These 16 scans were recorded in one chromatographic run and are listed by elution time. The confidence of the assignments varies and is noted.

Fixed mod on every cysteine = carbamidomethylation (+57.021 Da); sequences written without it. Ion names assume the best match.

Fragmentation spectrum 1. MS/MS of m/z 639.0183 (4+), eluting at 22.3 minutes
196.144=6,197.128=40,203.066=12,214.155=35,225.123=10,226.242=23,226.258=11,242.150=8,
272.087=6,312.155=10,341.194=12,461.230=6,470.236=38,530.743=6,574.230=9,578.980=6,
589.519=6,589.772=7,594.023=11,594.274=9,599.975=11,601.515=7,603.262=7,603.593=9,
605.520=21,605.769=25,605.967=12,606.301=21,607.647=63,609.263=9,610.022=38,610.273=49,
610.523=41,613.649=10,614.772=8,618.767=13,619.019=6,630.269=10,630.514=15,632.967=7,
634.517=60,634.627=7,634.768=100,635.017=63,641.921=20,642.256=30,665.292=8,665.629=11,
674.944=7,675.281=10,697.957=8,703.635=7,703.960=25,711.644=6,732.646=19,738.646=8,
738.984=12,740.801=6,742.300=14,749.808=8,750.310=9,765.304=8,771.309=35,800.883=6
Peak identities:
341.19 → y3 +HGK
470.24 → y9++
703.96 → y19+++
742.30 → y20+++ +D
771.31 → y21+++ +S
242.15 → b2 +QI
461.23 → y9-H2O++
225.12 → b2-NH3
312.16 → b3-NH3
214.16 → a2
634.52 → parent-H2O++++
634.77 → parent-NH3++++
635.02 → parent-NH3++++ isotope
Top hit: QISDS[+79.9663]VTEHM[+15.9949]ESSSPSGNKDHGK (prob. 0.20) / QISDSVTEHM[+15.9949]ESSS[+79.9663]PSGNKDHGK (prob. 0.10) / QISDSVTEHM[+15.9949]ES[+79.9663]SSPSGNKDHGK (prob. 0.05) / QISDSVT[+79.9663]EHM[+15.9949]ESSSPSGNKDHGK (prob. 0.05) / none of these (prob. 0.60)

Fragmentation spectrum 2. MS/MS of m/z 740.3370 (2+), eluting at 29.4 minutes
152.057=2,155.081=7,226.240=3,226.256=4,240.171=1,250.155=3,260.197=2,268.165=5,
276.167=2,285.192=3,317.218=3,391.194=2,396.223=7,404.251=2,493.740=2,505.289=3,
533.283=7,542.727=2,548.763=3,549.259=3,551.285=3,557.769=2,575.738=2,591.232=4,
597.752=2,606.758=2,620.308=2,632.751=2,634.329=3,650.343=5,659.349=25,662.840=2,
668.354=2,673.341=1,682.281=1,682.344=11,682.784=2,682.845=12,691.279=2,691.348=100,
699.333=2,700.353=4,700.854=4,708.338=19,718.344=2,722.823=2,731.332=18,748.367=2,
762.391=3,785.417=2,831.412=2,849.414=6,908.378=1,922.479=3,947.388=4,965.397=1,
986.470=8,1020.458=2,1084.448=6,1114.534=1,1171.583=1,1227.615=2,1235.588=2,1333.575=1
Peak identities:
260.20 → y2 +LK
317.22 → y3 +G
404.25 → y4 +S
551.29 → y5 +M[+15.9949]
947.39 → y8 +TQS[+79.9663]
1084.45 → y9 +H
542.73 → y9++
606.76 → y10++ +Q
155.08 → b2 +GP
268.17 → b3 +L
396.22 → b4 +Q
533.28 → b5 +H
634.33 → b6 +T
762.39 → b7 +Q
620.31 → y6-H3PO4
748.37 → y7-H3PO4
849.41 → y8-H3PO4
986.47 → y9-H3PO4
493.74 → y9-H3PO4++
1114.53 → y10-H3PO4
557.77 → y10-H3PO4++
597.75 → y10-H2O++
1227.62 → y11-H3PO4
662.84 → y12-H3PO4++
250.16 → b3-H2O
831.41 → b8-H3PO4
1235.59 → b12-H3PO4
240.17 → a3
505.29 → a5
691.35 → parent-H3PO4++
708.34 → parent-CH4SO++
731.33 → parent-H2O++
Top hit: GPLQHTQS[+79.9663]M[+15.9949]SGLK (prob. 0.99)
PTMs: phosphorylation on S8 and oxidation on M9 | Chemical formula: C58H99N18O23PS | Calculated monoisotopic mass: 1478.6589 Da | Bonds covered: 10 of 12

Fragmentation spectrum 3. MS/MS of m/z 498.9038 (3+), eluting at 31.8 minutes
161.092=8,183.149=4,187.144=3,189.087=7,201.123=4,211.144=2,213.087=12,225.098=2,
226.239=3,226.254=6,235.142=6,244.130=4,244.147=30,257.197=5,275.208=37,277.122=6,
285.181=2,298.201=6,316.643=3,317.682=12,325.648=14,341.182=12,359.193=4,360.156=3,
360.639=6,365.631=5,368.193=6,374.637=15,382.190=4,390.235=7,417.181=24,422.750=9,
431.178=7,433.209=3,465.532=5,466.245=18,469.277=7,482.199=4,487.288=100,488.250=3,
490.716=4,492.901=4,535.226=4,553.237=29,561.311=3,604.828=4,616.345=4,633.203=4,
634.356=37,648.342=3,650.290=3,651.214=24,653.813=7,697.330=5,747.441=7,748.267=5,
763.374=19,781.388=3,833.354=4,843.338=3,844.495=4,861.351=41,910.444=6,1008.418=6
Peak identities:
275.21 → y2 +KK
390.24 → y3 +D
487.29 → y4 +P
244.15 → y4++
634.36 → y5 +F
317.68 → y5++
747.44 → y6 +L
844.50 → y7 +P
422.75 → y7++
653.81 → y11++
697.33 → y12++ +S
189.09 → b2 +TS
651.21 → b6
748.27 → b7 +P
374.64 → b7++
861.35 → b8 +L
431.18 → b8++
1008.42 → b9 +F
553.24 → b10++ +P
257.20 → y2-H2O
469.28 → y4-H2O
235.14 → y4-H2O++
616.35 → y5-H2O
561.31 → y10-H3PO4++
604.83 → y11-H3PO4++
648.34 → y12-H3PO4++
482.20 → b5-H3PO4
633.20 → b6-H2O
277.12 → b6-H3PO4++
650.29 → b7-H3PO4
325.65 → b7-H3PO4++
365.63 → b7-H2O++
763.37 → b8-H3PO4
843.34 → b8-H2O
382.19 → b8-H3PO4++
910.44 → b9-H3PO4
161.09 → a2
833.35 → a8
466.25 → parent-H3PO4+++
492.90 → parent-H2O+++
183.15 → int. PL-CO
211.14 → int. PL
213.09 → int. PD
225.10 → int. SH
244.13 → int. DK
341.18 → int. PDK
360.16 → int. FPD
488.25 → int. FPDK
Top hit: TSSHS[+79.9663]APLFPDKK (prob. 0.85) / TSS[+79.9663]HSAPLFPDKK (prob. 0.15)
PTMs: phosphorylation on S5 | Chemical formula: C63H100N17O23P | Calculated monoisotopic mass: 1493.6916 Da | Bonds covered: 8 of 12

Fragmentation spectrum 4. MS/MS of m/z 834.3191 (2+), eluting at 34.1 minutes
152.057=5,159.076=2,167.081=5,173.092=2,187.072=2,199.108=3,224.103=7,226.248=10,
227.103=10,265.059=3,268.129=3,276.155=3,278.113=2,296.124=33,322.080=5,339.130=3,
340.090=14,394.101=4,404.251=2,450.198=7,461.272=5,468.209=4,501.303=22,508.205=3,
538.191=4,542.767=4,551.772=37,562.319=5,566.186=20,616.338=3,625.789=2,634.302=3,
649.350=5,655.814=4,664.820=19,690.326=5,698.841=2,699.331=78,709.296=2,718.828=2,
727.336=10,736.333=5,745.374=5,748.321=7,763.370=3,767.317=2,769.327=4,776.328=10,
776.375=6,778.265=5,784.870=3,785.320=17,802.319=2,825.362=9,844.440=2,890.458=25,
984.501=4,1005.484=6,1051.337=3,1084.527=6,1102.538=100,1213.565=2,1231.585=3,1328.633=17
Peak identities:
276.16 → y2 +EK
404.25 → y3 +K
501.30 → y4 +P
745.37 → y6 +ED
844.44 → y7 +V
187.07 → b2 +DA
984.50 → y9-H2O
159.08 → a2
340.09 → a3
Top hit: DAT[+79.9663]S[+79.9663]MGTVEDPKEK (prob. 0.40) / DATS[+79.9663]MGT[+79.9663]VEDPKEK (prob. 0.30) / DAT[+79.9663]SMGT[+79.9663]VEDPKEK (prob. 0.20)

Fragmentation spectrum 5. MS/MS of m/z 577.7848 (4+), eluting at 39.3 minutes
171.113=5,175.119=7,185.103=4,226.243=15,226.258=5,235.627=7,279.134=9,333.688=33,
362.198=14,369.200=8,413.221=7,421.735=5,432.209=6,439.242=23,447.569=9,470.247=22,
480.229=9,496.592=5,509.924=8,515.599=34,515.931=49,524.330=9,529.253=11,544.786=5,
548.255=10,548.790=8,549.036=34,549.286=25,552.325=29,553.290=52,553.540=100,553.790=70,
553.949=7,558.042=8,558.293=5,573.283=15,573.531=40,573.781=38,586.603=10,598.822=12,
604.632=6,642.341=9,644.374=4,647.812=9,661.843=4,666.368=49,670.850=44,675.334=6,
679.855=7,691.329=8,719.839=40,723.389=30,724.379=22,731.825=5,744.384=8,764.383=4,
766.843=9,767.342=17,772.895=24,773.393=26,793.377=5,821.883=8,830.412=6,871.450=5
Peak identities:
175.12 → y1 +R
369.20 → y3 +HG
185.10 → y3++
470.25 → y4 +T
235.63 → y4++
647.81 → y11++
432.21 → y11+++
691.33 → y12++ +S
719.84 → y13++ +G
480.23 → y13+++
793.38 → y14++ +F
529.25 → y14+++
439.24 → b5
552.33 → b6 +L
666.37 → b7 +N
333.69 → b7++
723.39 → b8 +G
362.20 → b8++
821.88 → b16++
548.26 → b16+++
598.82 → y11-H3PO4++
642.34 → y12-H3PO4++
670.85 → y13-H3PO4++
744.38 → y14-H3PO4++
772.90 → b16-H3PO4++
524.33 → a6
553.29 → parent-H3PO4++++
573.28 → parent-H2O++++
573.53 → parent-NH3++++
171.11 → int. GL
553.54 → parent-H3PO4++++ isotope
553.79 → parent-H3PO4++++ 2nd isotope
573.78 → parent-NH3++++ isotope
773.39 → b16-H3PO4++ isotope
Top hit: RPAGGLNGFGSHRPAS[+79.9663]PVTHGR (prob. 0.98)
PTMs: phosphorylation on S16 | Chemical formula: C95H151N36O30P | Calculated monoisotopic mass: 2307.1134 Da | Bonds covered: 11 of 21

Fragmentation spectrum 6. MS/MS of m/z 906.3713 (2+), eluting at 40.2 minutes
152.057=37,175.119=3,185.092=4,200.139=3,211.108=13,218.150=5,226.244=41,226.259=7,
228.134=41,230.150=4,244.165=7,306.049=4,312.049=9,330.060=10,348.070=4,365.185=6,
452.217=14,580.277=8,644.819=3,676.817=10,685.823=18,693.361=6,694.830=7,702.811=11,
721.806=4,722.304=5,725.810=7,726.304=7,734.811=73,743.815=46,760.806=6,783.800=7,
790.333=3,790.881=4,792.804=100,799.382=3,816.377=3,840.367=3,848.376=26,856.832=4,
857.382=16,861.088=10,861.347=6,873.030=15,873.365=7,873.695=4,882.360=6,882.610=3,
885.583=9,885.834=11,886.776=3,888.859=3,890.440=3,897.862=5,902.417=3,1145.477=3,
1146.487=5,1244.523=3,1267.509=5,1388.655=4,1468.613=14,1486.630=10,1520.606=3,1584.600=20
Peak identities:
218.15 → y2 +AK
365.19 → y3 +M[+15.9949]
452.22 → y4 +S
580.28 → y5 +Q
693.36 → y6 +L
1146.49 → y10
1584.60 → y14
792.80 → y14++
856.83 → y15++ +Q
228.13 → b2 +VQ
890.44 → y8-H3PO4
1486.63 → y14-H3PO4
1520.61 → y14-CH4SO
743.82 → y14-H3PO4++
760.81 → y14-CH4SO++
783.80 → y14-H2O++
211.11 → b2-NH3
200.14 → a2
857.38 → parent-H3PO4++
897.86 → parent-NH3++
185.09 → int. PS
Top hit: VQPSS[+79.9663]SGTS[+79.9663]QLQSM[+15.9949]AK (prob. 0.45) / VQPS[+79.9663]SSGTS[+79.9663]QLQSM[+15.9949]AK (prob. 0.25) / VQPSSS[+79.9663]GTS[+79.9663]QLQSM[+15.9949]AK (prob. 0.15) / VQPSS[+79.9663]SGT[+79.9663]SQLQSM[+15.9949]AK (prob. 0.05)

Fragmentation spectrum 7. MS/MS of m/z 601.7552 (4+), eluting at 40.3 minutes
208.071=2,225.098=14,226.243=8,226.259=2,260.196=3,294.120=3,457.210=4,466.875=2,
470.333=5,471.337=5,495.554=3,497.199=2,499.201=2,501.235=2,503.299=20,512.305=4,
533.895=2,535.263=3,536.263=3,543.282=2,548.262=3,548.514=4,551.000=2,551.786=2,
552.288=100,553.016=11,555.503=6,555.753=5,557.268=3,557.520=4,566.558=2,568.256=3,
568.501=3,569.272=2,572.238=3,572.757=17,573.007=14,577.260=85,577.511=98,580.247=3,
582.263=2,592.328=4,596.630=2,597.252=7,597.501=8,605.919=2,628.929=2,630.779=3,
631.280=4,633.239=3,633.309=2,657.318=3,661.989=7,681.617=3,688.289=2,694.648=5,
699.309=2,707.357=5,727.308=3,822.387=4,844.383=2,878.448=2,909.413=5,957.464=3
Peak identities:
592.33 → y6
707.36 → y7 +D
822.39 → y8 +D
909.41 → y9 +S
657.32 → y13++
727.31 → y19+++
225.10 → b2 +SH
499.20 → b12+++
566.56 → b14+++ +SD
294.12 → b3-H3PO4
497.20 → b8-H3PO4++
630.78 → b11-H3PO4++
699.31 → b12-H3PO4++
577.26 → parent-H3PO4++++
597.25 → parent-H2O++++
597.50 → parent-NH3++++
577.51 → parent-H3PO4++++ isotope
631.28 → b11-H3PO4++ isotope
Top hit: SHS[+79.9663]QTFS[+79.9663]RPLGHSDDTSASVK (prob. 0.50) / SHS[+79.9663]QT[+79.9663]FSRPLGHSDDTSASVK (prob. 0.30) / SHSQT[+79.9663]FS[+79.9663]RPLGHSDDTSASVK (prob. 0.05)

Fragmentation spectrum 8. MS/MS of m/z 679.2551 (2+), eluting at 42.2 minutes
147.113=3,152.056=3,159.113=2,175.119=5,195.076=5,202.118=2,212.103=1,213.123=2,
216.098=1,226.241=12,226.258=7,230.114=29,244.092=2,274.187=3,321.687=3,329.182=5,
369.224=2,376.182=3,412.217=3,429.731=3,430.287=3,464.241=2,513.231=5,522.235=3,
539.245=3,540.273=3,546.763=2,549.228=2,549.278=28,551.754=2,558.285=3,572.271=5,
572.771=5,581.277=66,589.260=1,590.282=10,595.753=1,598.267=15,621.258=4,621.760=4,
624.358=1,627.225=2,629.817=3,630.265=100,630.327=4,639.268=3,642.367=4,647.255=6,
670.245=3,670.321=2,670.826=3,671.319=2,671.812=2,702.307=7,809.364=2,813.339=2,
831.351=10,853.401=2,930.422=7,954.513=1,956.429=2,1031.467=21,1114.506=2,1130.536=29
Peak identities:
175.12 → y1 +R
274.19 → y2 +V
430.29 → y3 +R
642.37 → y5 +PD
321.69 → y5++
809.36 → y6 +S[+79.9663]
956.43 → y7 +F
522.24 → y8++ +S
595.75 → y9++ +M[+15.9949]
624.36 → y5-H2O
429.73 → y7-H3PO4++
513.23 → y8-H2O++
546.76 → y9-H3PO4++
630.27 → parent-H3PO4++
647.26 → parent-CH4SO++
670.25 → parent-H2O++
Top hit: S[+79.9663]M[+15.9949]SFS[+79.9663]PDRVR (prob. 0.98)
PTMs: phosphorylation on S1, oxidation on M2 and phosphorylation on S5 | Chemical formula: C49H82N16O23P2S | Calculated monoisotopic mass: 1356.4935 Da | Bonds covered: 8 of 9

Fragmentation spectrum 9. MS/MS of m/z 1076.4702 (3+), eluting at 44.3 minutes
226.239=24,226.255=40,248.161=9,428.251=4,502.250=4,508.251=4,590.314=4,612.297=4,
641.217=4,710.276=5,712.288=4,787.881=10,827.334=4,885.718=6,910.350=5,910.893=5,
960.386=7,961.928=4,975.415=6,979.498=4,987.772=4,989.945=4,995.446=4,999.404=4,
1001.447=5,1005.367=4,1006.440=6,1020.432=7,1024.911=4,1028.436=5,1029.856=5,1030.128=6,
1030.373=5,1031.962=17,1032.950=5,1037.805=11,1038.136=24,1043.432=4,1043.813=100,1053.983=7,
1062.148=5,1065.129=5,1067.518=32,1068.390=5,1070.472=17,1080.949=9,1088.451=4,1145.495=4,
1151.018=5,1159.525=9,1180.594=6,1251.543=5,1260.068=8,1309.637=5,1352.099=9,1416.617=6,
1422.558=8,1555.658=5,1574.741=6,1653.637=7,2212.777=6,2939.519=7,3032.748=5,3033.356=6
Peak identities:
248.16 → y2 +TK
590.31 → y5 +NVE
1067.52 → y9
1180.59 → y10 +L
1309.64 → y11 +E
1574.74 → y13 +HQ
787.88 → y13++
1159.53 → y19++
428.25 → b4
710.28 → b6 +S[+79.9663]D
910.35 → b8 +AE
1653.64 → b14
827.33 → b14++
1080.95 → b18++
1151.02 → y19-NH3++
612.30 → b6-H3PO4
1555.66 → b14-H3PO4
910.89 → b16-H3PO4++
975.42 → b17-H3PO4++
1031.96 → b18-H3PO4++
1043.81 → parent-H3PO4+++
1070.47 → parent-H2O+++
508.25 → int. HQEL
Top hit: LGKES[+79.9663]DAEPDRMEDHQELPENHNVETK (prob. 0.90)
PTMs: phosphorylation on S5 | Chemical formula: C129H204N39O54PS | Calculated monoisotopic mass: 3226.3874 Da | Bonds covered: 9 of 26

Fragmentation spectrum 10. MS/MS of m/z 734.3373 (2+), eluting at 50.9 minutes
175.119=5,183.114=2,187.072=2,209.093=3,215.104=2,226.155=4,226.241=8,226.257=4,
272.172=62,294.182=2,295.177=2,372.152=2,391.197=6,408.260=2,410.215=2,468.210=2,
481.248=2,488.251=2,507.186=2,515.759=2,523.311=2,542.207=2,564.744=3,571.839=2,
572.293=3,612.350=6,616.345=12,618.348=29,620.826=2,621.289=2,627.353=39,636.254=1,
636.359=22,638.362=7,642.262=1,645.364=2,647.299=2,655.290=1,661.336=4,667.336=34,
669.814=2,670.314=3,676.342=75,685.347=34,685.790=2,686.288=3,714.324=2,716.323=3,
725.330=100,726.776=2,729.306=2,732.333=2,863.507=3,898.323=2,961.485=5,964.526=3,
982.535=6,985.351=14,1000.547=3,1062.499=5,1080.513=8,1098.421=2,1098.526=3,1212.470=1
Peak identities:
175.12 → y1 +R
272.17 → y2 +P
961.49 → y8
481.25 → y8++
564.74 → y9++ +S[+79.9663]
621.29 → y10++ +I
669.81 → y11++ +P
507.19 → b4
732.33 → b6 +PK
638.36 → y6-H3PO4
863.51 → y8-H3PO4
515.76 → y9-H3PO4++
620.83 → y11-H3PO4++
209.09 → b2-H2O
714.32 → b6-H2O
1098.53 → b10-H3PO4
685.35 → parent-H3PO4++
725.33 → parent-H2O++
226.16 → int. PK
670.31 → y11++ isotope
Top hit: EPIS[+79.9663]PKPLSS[+79.9663]PR (prob. 0.95)
PTMs: phosphorylation on S4 and phosphorylation on S10 | Chemical formula: C58H100N16O24P2 | Calculated monoisotopic mass: 1466.6572 Da | Bonds covered: 7 of 11

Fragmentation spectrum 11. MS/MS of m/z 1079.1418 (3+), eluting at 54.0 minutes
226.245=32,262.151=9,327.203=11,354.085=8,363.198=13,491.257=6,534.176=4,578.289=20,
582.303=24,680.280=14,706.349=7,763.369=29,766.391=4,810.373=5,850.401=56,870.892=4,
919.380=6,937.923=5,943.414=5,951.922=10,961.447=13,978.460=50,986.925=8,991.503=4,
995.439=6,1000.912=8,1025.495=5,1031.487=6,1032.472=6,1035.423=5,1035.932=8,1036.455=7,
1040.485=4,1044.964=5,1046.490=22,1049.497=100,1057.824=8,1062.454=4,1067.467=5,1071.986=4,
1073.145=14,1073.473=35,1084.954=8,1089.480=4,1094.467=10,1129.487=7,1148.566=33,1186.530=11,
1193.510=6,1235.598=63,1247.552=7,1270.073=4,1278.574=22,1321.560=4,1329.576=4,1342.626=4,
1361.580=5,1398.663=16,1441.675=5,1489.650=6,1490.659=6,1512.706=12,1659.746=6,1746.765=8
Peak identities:
262.15 → y2 +SR
363.20 → y3 +T
491.26 → y4 +Q
578.29 → y5 +S
706.35 → y6 +Q
763.37 → y7 +G
850.40 → y8 +S
978.46 → y9 +Q
1049.50 → y10 +A
1148.57 → y11 +V
1235.60 → y12 +S
1398.66 → y13 +Y
1512.71 → y14 +N
1659.75 → y15 +M[+15.9949]
1746.77 → y16 +S
937.92 → y17++ +Q
1186.53 → y22++
1278.57 → y24++ +PS
1342.63 → y25++ +K
1441.68 → y27++ +PT
961.45 → y27+++
354.09 → b2 +WS[+79.9663]
680.28 → b5 +PTK
1089.48 → b9
1247.55 → b11 +SA
1361.58 → b12 +N
1489.65 → b13 +Q
919.38 → b16++ +SM[+15.9949]N
1000.91 → b17++ +Y
1129.49 → b20++ +SVA
1193.51 → b21++ +Q
1329.58 → b24++ +SGQ
1031.49 → y10-H2O
1032.47 → y10-NH3
534.18 → b4-H2O
582.30 → b5-H3PO4
766.39 → b7-H3PO4
943.41 → b8-H2O
991.50 → b9-H3PO4
951.92 → b17-H3PO4++
995.44 → b18-H3PO4++
1035.42 → b18-H2O++
1084.95 → b19-H2O++
1046.49 → parent-H3PO4+++
1073.15 → parent-H2O+++
1073.47 → parent-NH3+++
327.20 → int. PTK
1035.93 → b18-H2O++ isotope
1490.66 → b13 isotope
Top hit: WS[+79.9663]PTKPSPQSANQSM[+15.9949]NYSVAQSGQSQTSR (prob. 0.99)
PTMs: phosphorylation on S2 and oxidation on M15 | Chemical formula: C130H204N41O52PS | Calculated monoisotopic mass: 3234.4037 Da | Bonds covered: 22 of 28

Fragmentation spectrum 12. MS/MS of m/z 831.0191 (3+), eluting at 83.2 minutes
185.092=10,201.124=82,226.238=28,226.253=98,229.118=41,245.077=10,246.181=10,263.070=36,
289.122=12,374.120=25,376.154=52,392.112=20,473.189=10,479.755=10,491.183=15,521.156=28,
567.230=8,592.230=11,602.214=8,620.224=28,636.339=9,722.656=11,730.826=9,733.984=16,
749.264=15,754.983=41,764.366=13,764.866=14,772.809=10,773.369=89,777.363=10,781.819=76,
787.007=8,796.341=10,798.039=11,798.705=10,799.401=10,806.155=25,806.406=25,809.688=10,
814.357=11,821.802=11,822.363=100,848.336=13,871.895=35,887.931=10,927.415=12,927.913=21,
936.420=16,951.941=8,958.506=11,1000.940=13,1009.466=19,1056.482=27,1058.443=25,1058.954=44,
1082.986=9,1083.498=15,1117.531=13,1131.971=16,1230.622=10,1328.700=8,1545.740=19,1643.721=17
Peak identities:
246.18 → y2 +VK
1643.72 → y14
822.36 → y14++
871.90 → y15++ +V
936.42 → y16++ +E
1000.94 → y17++ +E
1058.44 → y18++ +D
1131.97 → y19++ +M[+15.9949]
754.98 → y19+++
229.12 → b2 +DI
376.15 → b3 +M[+15.9949]
491.18 → b4 +D
620.22 → b5 +E
749.26 → b6 +E
848.34 → b7 +V
1117.53 → y10-H3PO4
1230.62 → y11-H3PO4
1545.74 → y14-H3PO4
773.37 → y14-H3PO4++
927.42 → y16-H2O++
927.91 → y16-NH3++
951.94 → y17-H3PO4++
1009.47 → y18-H3PO4++
1082.99 → y19-H3PO4++
602.21 → b5-H2O
201.12 → a2
592.23 → a5
809.69 → parent-CH4SO+++
185.09 → int. PS
245.08 → int. DE
263.07 → int. M[+15.9949]D
374.12 → int. DEE
392.11 → int. M[+15.9949]DE
473.19 → int. DEEV
521.16 → int. M[+15.9949]DEE
1058.95 → y18++ isotope
Top hit: DIM[+15.9949]DEEVPSMLES[+79.9663]THNGTYVK (prob. 0.60) / DIM[+15.9949]DEEVPSMLEST[+79.9663]HNGTYVK (prob. 0.15) / DIM[+15.9949]DEEVPSMLESTHNGT[+79.9663]YVK (prob. 0.10)

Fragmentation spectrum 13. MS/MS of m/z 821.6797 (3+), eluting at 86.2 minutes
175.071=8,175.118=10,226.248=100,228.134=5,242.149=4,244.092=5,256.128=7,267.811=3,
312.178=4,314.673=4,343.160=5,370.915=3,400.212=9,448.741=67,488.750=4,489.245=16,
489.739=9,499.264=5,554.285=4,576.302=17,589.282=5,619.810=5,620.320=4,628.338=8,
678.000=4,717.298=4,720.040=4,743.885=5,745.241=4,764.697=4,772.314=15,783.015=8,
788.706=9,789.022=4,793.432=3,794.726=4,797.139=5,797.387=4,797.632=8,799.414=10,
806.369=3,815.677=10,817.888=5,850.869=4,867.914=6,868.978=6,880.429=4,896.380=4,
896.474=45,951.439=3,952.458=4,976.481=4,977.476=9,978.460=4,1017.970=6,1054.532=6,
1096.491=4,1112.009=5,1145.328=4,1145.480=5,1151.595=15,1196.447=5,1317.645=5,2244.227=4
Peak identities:
175.12 → y1 +R
312.18 → y2 +H
589.28 → y4 +YN
799.41 → y6 +PI
400.21 → y6++
896.47 → y7 +P
448.74 → y7++
499.26 → y8++ +T
1054.53 → y9 +G
1151.60 → y10 +P
576.30 → y10++
619.81 → y11++ +S
1017.97 → y19++
175.07 → b2 +SS
244.09 → b3-H3PO4
789.02 → parent-H3PO4+++
815.68 → parent-H2O+++
256.13 → int. PGT
343.16 → int. SPGT
Top hit: SSS[+79.9663]SGDEGGFSFSPGTPPIYNHR (prob. 0.45) / SSSS[+79.9663]GDEGGFSFSPGTPPIYNHR (prob. 0.30) / S[+79.9663]SSSGDEGGFSFSPGTPPIYNHR (prob. 0.05) / SSSSGDEGGFS[+79.9663]FSPGTPPIYNHR (prob. 0.05)

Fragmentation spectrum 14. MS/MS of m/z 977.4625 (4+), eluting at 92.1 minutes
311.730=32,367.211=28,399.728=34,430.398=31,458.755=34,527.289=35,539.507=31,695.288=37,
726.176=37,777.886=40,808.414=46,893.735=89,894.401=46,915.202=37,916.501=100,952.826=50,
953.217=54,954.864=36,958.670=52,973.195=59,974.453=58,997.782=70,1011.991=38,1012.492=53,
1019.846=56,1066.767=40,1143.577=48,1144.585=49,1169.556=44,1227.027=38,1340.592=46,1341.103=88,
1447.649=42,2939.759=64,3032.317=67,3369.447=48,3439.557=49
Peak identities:
808.41 → y8
1143.58 → y11 +PTH
777.89 → y15++
1011.99 → y19++
893.74 → y25+++
1447.65 → y27++ +SQ
997.78 → y28+++ +P
367.21 → b3 +THK
916.50 → b8
458.76 → b8++
973.20 → parent-NH3++++
1012.49 → y19++ isotope
1144.59 → y11 isotope
Top hit: THKPNQPIPSQPFASSS[+79.9663]PSFHPQADPTHPFASSTAK (prob. 0.30) / THKPNQPIPS[+79.9663]QPFASSSPSFHPQADPTHPFASSTAK (prob. 0.10) / THKPNQPIPSQPFAS[+79.9663]SSPSFHPQADPTHPFASSTAK (prob. 0.10) / THKPNQPIPSQPFASS[+79.9663]SPSFHPQADPTHPFASSTAK (prob. 0.05) / none of these (prob. 0.45)

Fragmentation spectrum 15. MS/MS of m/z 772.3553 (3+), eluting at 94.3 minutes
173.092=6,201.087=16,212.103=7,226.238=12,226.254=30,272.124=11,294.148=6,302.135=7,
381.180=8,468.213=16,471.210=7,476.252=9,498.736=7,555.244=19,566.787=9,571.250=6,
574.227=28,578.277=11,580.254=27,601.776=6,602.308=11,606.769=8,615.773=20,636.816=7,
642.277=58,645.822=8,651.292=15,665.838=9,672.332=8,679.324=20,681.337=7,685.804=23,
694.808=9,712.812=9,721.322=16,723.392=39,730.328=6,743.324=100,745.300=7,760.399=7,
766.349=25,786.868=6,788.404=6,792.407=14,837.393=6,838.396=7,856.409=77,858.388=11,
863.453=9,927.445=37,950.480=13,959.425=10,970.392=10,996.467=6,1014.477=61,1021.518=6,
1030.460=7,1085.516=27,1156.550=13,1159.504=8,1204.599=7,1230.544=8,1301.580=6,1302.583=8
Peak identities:
294.15 → y2 +M[+15.9949]K
381.18 → y3 +S
468.21 → y4 +S
555.24 → y5 +S
642.28 → y6 +S
743.32 → y7 +T
856.41 → y8 +L
927.45 → y9 +A
1014.48 → y10 +S
1085.52 → y11 +A
1156.55 → y12 +A
959.43 → b8
1030.46 → b9 +A
1159.50 → b10 +E
580.25 → b10++
1230.54 → b11 +A
615.77 → b11++
1301.58 → b12 +A
651.29 → b12++
694.81 → b13++ +S
730.33 → b14++ +A
786.87 → b15++ +L
837.39 → b16++ +T
578.28 → y6-CH4SO
679.32 → y7-CH4SO
792.41 → y8-CH4SO
838.40 → y8-H2O
863.45 → y9-CH4SO
950.48 → y10-CH4SO
996.47 → y10-H2O
498.74 → y10-H2O++
1021.52 → y11-CH4SO
760.40 → b7-H3PO4
471.21 → b8-H2O++
571.25 → b10-H2O++
566.79 → b11-H3PO4++
606.77 → b11-H2O++
602.31 → b12-H3PO4++
645.82 → b13-H3PO4++
685.80 → b13-H2O++
681.34 → b14-H3PO4++
721.32 → b14-H2O++
788.40 → b16-H3PO4++
766.35 → parent-H2O+++
173.09 → int. TA
201.09 → int. AE
272.12 → int. AEA
302.14 → int. TAE
476.25 → int. FTNL
1302.58 → b12 isotope
Top hit: S[+79.9663]KSFTNLTAEAASALTSSSSM[+15.9949]K (prob. 0.50) / SKS[+79.9663]FTNLTAEAASALTSSSSM[+15.9949]K (prob. 0.40) / SKSFT[+79.9663]NLTAEAASALTSSSSM[+15.9949]K (prob. 0.10)

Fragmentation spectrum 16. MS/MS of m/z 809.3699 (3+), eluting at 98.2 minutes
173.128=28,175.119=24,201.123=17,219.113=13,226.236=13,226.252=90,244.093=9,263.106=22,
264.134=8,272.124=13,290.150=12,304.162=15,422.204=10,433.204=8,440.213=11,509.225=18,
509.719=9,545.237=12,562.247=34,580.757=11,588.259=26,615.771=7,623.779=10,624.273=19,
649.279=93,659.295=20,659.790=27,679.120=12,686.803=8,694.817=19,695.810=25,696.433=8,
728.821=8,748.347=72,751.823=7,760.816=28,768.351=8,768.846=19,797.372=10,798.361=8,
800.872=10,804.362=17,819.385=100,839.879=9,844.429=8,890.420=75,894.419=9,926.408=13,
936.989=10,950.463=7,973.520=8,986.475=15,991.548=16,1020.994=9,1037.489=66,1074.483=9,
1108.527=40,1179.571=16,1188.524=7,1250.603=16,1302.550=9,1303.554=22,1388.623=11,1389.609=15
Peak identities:
175.12 → y1 +R
304.16 → y2 +E
433.20 → y3 +E
562.25 → y4 +E
649.28 → y5 +S
748.35 → y6 +V
819.39 → y7 +A
890.42 → y8 +A
1037.49 → y9 +F
1108.53 → y10 +A
1179.57 → y11 +A
1250.60 → y12 +A
1388.62 → b14
986.48 → y19-NH3++
440.21 → b5-H3PO4
219.11 → int. AF
290.15 → int. AAF
Top hit: S[+79.9663]APTTPINQNAAAAFAAVSEEER isolated at M+1 (prob. 0.90)
PTMs: phosphorylation on S1 | Chemical formula: C99H158N29O40P | Calculated monoisotopic mass: 2424.0958 Da | Bonds covered: 12 of 22

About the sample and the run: The sample under study is from Arabidopsis thaliana. The study tracks how the Arabidopsis phosphoproteome responds to abscisic acid over time in shoots and roots. Two-week-old wild-type Col-0 seedlings were treated with 50 µM ABA for 0, 15, 30 and 90 min, with three independent biological replicates per condition. Experimental condition: strain: Col-0; genotype: wild type; material: root; treatment: abscisic acid (ABA); dose: 50 µM; time: 0 min; extract: phosphopeptide enrichment (HAMMOC). enzyme=trypsin. Recorded with HCD fragmentation (instrument: Q Exactive).